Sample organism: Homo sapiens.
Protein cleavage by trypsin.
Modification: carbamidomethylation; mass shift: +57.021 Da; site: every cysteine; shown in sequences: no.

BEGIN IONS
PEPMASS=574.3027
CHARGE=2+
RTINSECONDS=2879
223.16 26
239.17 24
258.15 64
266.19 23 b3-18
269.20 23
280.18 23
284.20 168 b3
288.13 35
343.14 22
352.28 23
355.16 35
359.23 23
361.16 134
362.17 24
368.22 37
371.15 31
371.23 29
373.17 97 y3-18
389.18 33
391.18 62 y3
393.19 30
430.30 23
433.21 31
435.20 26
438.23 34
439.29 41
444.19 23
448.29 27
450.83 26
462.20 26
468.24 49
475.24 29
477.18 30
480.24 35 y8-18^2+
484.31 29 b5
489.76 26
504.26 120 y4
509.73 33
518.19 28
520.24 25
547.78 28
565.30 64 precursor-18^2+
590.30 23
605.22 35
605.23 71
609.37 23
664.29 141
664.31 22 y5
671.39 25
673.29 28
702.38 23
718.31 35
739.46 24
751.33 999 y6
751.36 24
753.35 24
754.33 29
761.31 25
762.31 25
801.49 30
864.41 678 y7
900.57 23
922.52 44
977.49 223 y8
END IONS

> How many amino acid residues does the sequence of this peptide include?
It contains 10 residues.

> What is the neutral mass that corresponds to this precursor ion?
Multiplying (m/z − 1.00728) by 2 gives a neutral mass of 1146.591 Da.

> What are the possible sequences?
GLLLSCIEDK (99%)

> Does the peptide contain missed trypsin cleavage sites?
Missed cleavages: none.